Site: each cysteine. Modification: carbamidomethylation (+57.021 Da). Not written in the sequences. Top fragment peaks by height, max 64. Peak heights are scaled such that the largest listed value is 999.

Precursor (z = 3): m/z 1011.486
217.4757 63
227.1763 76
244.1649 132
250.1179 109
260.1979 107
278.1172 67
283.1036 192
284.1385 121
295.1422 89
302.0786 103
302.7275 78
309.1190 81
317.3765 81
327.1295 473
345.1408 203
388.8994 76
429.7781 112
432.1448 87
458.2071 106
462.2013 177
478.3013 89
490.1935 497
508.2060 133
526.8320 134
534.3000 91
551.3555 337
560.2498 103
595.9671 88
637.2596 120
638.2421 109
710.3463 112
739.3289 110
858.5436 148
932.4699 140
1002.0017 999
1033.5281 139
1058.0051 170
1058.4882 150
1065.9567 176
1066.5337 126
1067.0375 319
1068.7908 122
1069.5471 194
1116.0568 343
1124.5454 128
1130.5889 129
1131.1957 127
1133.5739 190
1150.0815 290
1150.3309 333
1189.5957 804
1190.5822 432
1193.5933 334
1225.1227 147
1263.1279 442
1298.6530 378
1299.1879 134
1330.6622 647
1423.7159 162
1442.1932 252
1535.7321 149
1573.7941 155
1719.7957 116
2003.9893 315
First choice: ETNYFFVEPWFEIHNEELDYAVLK - probable, 90%
Chemical formula: C145H198N30O42
Cleavages seen: 8 of 23
Protein: Serine protease FAM111A (FAM111A, Q96PZ2)
Residues whose order the peaks leave open: E1-N3, P9-I13, H14-V22, L23-K24
Annotated peaks:
260.1979: y2+
284.1385: int PW
327.1295: b3-H2O+
345.1408: b3+
458.2071: int YFF
490.1935: b4-H2O+
508.2060: b4+
560.2498: int EPWF
637.2596: b5-H2O+
638.2421: b5-NH3+
1002.0017: y16++
1058.0051: y17-NH3++
1066.5337: y17++
1116.0568: y18++
1189.5957: y19++
1263.1279: y20++
1330.6622: y11+

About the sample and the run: Biological source: Homo sapiens. Recorded for this sample: strain: U2OS; treatment: hydroxyurea; time: 2 h; extract: His10-SUMO-2 conjugate purification (denaturing). Cleaved with trypsin. Precursor fragmentation: HCD.